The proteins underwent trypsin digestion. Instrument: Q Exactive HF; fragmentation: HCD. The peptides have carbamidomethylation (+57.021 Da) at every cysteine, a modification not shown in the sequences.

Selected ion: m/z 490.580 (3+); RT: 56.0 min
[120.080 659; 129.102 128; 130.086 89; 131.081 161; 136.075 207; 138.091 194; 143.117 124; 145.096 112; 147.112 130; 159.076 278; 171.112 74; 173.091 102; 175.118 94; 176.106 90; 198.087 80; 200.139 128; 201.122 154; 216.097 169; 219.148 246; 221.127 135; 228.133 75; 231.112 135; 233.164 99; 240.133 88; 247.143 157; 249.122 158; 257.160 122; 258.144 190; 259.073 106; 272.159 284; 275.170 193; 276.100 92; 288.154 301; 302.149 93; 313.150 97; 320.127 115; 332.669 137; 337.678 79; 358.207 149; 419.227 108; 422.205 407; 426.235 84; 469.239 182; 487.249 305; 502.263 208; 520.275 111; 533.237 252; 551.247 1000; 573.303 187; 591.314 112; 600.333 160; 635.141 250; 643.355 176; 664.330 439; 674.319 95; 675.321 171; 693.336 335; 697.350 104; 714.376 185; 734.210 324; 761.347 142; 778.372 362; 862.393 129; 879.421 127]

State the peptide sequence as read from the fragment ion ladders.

Precursor at m/z 490.580 and 3+, hence neutral mass 1468.718 Da.

y series | from C-terminus | start H2O + H+ (19.018):
y1 147.112: +128.094 = K
y2 275.170: +128.058 = Q
y3 422.205: +147.035 = M(+15.99)
y4 551.247: +129.042 = E
y5 664.330: +113.083 = L/I
y6 778.372: +114.042 = N
y7 879.421: +101.049 = T
Delta (MH+ - last y): 590.30 = a stretch of undetermined residues

In the b series, reading runs from the N-terminus and begins at a proton (1.007):
b2 159.076: +158.069 = perhaps A + S, or G + T (order unknown)
b3 272.159: +113.083 = L/I
b4 419.227: +147.068 = F
b5 520.275: +101.048 = T
b6 591.314: +71.039 = A

What the steps support is {158.069}LFTATNLEM[Oxidation]QK; they leave the rest open. L stands for leucine or isoleucine, which have the same mass.

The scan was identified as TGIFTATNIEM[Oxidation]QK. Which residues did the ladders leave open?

158.069 Da is TG, whose residues add up to 158.069.
Total: 1468.723 Da calculated, 1468.718 Da from the precursor.

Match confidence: 0.99
Annotated peaks: 551.247 y4, 120.080 Imm-F, 664.330 y5, 422.205 y3, 778.372 y6, 487.249 y4-CH4SO, 272.159 b3, 159.076 b2, 533.237 y4-H2O, 502.263 b5-H2O, 138.091 y2 2+, 275.170 y2, 258.144 y2-NH3, 573.303 b6-H2O, 714.376 y6-CH4SO, 216.097 int(TN), 131.081 a2, 600.333 y5-CH4SO, 249.122 int(FT), 358.207 y3-CH4SO, 761.347 y6-NH3, 332.669 y5 2+, 221.127 int(FT-CO), 231.112 int(FT-H2O), 147.112 y1, 862.393 y7-NH3, 129.102 y1-H2O, 200.139 int(NI-CO), 879.421 y7, 143.117 int(GI-CO), 257.160 y2-H2O, 145.096 int(TA-CO), 591.314 b6, 520.275 b5, 419.227 b4, 173.091 int(TA), 276.100 int(M[Oxidation]Q), 130.086 y1-NH3, 198.087 int(TN-H2O), 228.133 int(NI), 171.112 int(GI)